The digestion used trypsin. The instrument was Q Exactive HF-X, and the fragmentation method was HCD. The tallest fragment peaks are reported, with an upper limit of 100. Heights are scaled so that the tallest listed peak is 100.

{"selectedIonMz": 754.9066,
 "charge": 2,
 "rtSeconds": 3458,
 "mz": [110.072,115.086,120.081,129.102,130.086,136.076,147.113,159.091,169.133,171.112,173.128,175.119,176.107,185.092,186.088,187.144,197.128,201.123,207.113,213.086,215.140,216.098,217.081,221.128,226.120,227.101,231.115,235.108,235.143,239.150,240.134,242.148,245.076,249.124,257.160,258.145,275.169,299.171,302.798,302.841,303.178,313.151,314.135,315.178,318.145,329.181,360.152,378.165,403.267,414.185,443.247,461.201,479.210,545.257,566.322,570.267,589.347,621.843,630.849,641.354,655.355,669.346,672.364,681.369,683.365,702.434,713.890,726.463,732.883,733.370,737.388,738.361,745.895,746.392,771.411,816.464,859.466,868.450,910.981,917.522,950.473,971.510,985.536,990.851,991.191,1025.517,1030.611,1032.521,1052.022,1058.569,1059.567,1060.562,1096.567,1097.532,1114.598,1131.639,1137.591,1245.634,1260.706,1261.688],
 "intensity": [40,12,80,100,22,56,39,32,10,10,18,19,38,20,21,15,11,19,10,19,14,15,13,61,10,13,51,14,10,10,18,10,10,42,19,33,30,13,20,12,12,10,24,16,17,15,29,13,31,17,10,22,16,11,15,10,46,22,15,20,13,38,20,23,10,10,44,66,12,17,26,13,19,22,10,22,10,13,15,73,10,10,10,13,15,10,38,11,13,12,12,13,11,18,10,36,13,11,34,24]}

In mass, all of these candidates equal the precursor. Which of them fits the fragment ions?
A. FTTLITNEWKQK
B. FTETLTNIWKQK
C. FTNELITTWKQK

(B)
Per candidate, the matched b and y ions number 8 for A, 16 for B and 8 for C.

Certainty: almost certain
Fragment matches: F immonium 120.081; y1-H2O+ 129.102; y1-NH3+ 130.086; y1+ 147.113; W immonium 159.091; int TL-CO 187.144; int TL-H2O 197.128; int TL 215.140; int TN 216.098; a2+ 221.128; b2-H2O+ 231.115; b2+ 249.124; y2-H2O+ 257.160; y2-NH3+ 258.145; y2+ 275.169; int WK 315.178; int LTN 329.181; b3-H2O+ 360.152; b3+ 378.165; y3+ 403.267; b4-H2O+ 461.201; b4+ 479.210; y9++ 566.322; y4+ 589.347; y10-H2O++ 621.843; y10++ 630.849; y11-H2O++ 672.364; y11++ 681.369; y5+ 702.434; precursor-H2O++ 745.895; precursor-NH3++ 746.392; y6+ 816.464; y7+ 917.522; y8+ 1030.611; y9+ 1131.639; y10+ 1260.706